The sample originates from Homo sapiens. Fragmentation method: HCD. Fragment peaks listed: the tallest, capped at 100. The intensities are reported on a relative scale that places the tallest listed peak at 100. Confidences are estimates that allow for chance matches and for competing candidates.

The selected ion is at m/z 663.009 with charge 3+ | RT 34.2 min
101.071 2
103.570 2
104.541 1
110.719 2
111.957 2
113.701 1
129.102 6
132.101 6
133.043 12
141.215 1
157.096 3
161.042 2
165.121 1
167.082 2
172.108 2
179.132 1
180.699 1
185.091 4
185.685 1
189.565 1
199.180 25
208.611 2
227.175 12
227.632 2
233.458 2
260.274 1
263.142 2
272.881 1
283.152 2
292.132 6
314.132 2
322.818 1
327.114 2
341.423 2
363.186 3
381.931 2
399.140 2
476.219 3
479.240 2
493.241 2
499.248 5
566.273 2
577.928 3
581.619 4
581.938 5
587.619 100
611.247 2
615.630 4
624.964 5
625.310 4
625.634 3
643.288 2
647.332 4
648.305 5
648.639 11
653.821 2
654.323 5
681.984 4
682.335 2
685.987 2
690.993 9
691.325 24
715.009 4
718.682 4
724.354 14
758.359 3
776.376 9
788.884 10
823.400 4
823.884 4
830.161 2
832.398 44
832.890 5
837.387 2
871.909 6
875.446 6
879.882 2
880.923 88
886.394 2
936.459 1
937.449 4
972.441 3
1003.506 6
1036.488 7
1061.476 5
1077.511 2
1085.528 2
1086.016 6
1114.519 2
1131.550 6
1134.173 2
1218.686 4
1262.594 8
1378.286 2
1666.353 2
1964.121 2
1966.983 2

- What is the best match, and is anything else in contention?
  ILPSEGKMQQVENGLSEK, 0.99

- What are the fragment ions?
  101.071 → imm Q
129.102 → y1-H2O
157.096 → int PS-CO
167.082 → int PS-H2O
185.091 → int PS
199.180 → a2
227.175 → b2
314.132 → int PSE
363.186 → y3
499.248 → int PSEGK
587.619 → y16^3
625.310 → y17^3
647.332 → y6
724.354 → y13^2
758.359 → y7-H2O
776.376 → y7
788.884 → y14^2
823.400 → y15-H2O^2
823.884 → y15-NH3^2
832.398 → y15^2
871.909 → y16-H2O^2
875.446 → y8
880.923 → y16^2
1003.506 → y9
1131.550 → y10
1262.594 → y11